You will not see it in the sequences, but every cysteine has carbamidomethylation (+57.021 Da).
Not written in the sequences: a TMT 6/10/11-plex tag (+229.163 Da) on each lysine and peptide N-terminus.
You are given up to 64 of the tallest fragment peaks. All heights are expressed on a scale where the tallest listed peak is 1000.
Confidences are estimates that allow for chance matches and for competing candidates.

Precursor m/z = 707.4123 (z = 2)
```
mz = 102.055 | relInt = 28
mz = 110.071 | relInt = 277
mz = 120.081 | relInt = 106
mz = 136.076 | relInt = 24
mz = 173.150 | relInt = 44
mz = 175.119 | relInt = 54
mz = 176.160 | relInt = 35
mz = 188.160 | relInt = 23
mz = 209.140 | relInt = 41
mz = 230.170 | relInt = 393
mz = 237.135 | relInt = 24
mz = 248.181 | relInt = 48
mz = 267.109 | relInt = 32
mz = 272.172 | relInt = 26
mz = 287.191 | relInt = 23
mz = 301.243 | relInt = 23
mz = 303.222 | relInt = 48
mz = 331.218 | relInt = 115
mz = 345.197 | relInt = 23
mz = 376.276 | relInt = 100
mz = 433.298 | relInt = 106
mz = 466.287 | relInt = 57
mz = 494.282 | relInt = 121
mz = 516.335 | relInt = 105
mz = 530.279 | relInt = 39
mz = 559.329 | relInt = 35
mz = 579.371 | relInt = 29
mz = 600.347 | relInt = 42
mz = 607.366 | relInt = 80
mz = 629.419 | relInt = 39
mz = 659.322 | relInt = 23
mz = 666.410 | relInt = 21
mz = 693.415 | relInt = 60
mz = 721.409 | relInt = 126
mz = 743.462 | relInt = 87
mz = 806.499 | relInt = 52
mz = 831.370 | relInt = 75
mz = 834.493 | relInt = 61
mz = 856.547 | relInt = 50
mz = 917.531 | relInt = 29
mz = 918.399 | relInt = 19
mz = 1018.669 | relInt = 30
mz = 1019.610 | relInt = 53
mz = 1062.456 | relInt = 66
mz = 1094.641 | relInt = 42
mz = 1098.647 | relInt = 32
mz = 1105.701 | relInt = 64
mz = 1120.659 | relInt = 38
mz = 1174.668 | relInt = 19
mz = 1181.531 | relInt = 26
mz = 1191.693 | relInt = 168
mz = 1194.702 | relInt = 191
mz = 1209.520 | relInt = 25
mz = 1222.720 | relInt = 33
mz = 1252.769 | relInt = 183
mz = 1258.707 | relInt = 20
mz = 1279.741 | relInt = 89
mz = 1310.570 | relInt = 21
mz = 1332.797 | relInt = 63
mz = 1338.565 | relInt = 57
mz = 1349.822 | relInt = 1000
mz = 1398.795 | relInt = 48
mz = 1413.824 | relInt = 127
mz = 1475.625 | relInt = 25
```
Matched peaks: 376.276: y1, 433.298: y2, 693.415: y4, 331.218: b1, 494.282: b2, 607.366: b3, 721.409: b4, 834.493: b5, 516.335: y3-CH4SO, 629.419: y4-CH4SO, 743.462: y5-CH4SO, 856.547: y6-CH4SO, 1019.610: y7-CH4SO, 917.531: b6-CH4SO, 303.222: a1, 466.287: a2, 579.371: a3, 806.499: a5, 1413.824: parent, 136.076: immonium Y, 230.170: intact tag
Candidate: TYLNLM[Oxidation]GK (confidence 0.99)
Formula: C58[13C]8H110N12[15N]2O17S
Theoretical neutral mass: 1412.8103 Da
Mass error: -0.2 ppm
Cleavages seen: 7 of 7
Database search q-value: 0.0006
Taxon: Homo sapiens
Observed mass: 1412.810 Da

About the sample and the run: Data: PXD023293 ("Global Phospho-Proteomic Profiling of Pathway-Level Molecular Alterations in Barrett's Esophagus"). Sample species: Homo sapiens. Sample conditions: material: esophageal biopsy; multiplexed: Barrett's esophagus, paired adjacent normal and non-Barrett's control biopsies. Proteolysis was carried out with trypsin. Instrument for these spectra: Q Exactive HF-X. Charge deconvolution was applied to those fragments whose charge was readable.